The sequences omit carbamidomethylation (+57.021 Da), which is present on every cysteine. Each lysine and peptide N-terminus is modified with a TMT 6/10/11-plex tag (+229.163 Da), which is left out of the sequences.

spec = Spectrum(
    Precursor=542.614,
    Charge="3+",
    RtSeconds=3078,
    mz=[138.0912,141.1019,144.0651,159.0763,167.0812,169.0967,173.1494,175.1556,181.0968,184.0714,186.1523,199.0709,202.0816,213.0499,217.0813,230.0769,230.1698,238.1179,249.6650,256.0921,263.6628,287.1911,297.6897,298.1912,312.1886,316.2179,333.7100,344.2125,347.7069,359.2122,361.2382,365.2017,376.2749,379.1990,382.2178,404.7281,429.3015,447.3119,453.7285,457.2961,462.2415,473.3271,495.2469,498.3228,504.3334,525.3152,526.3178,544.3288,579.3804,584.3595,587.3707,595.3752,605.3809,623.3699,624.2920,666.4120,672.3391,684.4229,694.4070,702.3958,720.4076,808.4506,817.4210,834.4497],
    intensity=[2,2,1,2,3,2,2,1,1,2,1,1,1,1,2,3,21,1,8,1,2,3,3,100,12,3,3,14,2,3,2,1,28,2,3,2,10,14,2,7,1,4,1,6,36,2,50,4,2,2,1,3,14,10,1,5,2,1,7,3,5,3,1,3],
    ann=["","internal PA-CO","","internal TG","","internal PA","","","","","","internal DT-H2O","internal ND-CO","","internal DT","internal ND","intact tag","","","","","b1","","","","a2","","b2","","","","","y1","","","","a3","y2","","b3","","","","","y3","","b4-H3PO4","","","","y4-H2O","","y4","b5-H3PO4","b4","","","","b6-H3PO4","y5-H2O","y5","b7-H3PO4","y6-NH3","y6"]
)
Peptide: GGLS[Phospho]PANDTGAK 99%
PTMs: phosphorylation on S4 | Elemental formula: C60[13C]8H115N16[15N]2O25P | Calculated mass: 1624.8227 Da | Cleavages seen: 10 of 11 | From protein: Glycylpeptide N-tetradecanoyltransferase 1 (NMT1, P30419) | Taxon: Homo sapiens

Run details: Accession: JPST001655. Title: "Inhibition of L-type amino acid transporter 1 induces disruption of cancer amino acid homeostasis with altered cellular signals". Organism: Homo sapiens. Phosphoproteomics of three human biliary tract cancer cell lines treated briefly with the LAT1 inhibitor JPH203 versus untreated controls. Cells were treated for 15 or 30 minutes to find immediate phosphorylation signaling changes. The protein sample was treated with trypsin for digestion. Spectra from Q Exactive.